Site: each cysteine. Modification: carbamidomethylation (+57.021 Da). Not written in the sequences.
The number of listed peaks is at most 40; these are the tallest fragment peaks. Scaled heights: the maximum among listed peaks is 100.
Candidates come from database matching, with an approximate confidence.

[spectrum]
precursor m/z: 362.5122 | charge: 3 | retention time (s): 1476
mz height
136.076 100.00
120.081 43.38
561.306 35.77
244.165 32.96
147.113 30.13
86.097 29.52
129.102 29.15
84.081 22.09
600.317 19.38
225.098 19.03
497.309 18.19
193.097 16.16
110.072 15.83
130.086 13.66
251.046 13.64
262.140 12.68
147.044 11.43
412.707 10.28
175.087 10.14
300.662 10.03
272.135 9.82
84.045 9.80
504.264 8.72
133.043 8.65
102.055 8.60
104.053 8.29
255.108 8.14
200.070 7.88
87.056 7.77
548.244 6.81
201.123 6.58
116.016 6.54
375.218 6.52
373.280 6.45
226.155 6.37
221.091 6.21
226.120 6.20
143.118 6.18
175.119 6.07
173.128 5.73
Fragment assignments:
y1 +K: 147.113
y2 +P: 244.165
y5 +PQM: 600.317
y5(2+): 300.662
y7(2+) +SH: 412.707
y1-H2O: 129.102
y1-NH3: 130.086
y2-H2O: 226.155
a1: 87.056
imm(Q-NH3): 84.045
imm(K-NH3): 84.081
imm(M): 104.053
imm(H): 110.072
imm(F): 120.081
Proposed peptide: NFSHPQMPK
Chance of being right: 0.99
PTMs: none
Intensity explained: 40%
Bond coverage: 4 of 8
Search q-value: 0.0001
Taxon: Nasonia vitripennis
Measured neutral mass: 1084.515 Da
Residues whose order the peaks leave open: N1-F2, S3-H4, P5-M7

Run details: This one is from Nasonia vitripennis. Digestion enzyme: trypsin. The data come from Q Exactive HF.